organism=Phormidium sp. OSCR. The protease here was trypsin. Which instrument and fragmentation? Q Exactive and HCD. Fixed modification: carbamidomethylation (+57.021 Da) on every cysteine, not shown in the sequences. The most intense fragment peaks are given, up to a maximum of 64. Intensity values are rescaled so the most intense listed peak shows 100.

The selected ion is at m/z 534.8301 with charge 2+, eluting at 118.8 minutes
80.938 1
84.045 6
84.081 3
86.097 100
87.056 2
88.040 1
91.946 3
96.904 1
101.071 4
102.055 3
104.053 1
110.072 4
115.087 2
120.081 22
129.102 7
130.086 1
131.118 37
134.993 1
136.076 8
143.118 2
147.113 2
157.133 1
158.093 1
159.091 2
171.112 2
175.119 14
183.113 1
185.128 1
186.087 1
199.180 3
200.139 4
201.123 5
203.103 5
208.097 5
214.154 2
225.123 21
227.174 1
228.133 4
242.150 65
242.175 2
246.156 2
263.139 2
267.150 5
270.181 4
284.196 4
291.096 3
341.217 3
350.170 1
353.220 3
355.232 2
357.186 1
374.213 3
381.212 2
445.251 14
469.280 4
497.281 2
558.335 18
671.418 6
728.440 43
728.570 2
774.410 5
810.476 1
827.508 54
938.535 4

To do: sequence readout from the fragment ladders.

Neutral mass 1067.646 Da (precursor m/z 534.8301, 2+).

y series, C-terminal residue first, counted from water plus a proton (19.018):
y1 175.119: +156.101 = R
y2 246.156: +71.037 = A
y3 374.213: +128.057 = Q
y4 445.251: +71.038 = A
y5 558.335: +113.084 = L/I
y6 671.418: +113.083 = L/I
y7 728.440: +57.022 = G
y8 827.508: +99.068 = V
Last y ion to MH+: 241.14 = a gap (could be L/I + Q, in either order)

b series, read from the N-terminus, beginning at a proton (1.007):
b2 242.150: +241.143 = a gap (could be L/I + Q, in either order)
b3 341.217: +99.067 = V

Putting the steps together: [241.143]VGLLAQAR. This is not a full sequence. L = Leu or Ile.

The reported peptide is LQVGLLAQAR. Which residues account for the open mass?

LQ weighs 241.143, for the gap of 241.143.
The peptide's calculated mass is 1067.645 Da.

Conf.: 0.99
Fragment annotation: immonium L/I 86.10, b2 242.15, y8 827.51, y7 728.44, b2-NH3 225.12, y5 558.34, y4 445.25, y1 175.12, y6 671.42, immonium Q-NH3 84.05, int QV-CO 200.14, int GLL 284.20, int VGL 270.18, y9-NH3 938.54, immonium Q 101.07, int QV 228.13, y3 374.21, b3 341.22, int LL-CO 199.18, int GL-CO 143.12, y2 246.16, a2 214.15, b4-NH3 381.21, int GLLA 355.23, int GL 171.11, int LA 185.13, y8-NH3 810.48, int LA-CO 157.13, y3-NH3 357.19, y1-NH3 158.09, int LL 227.17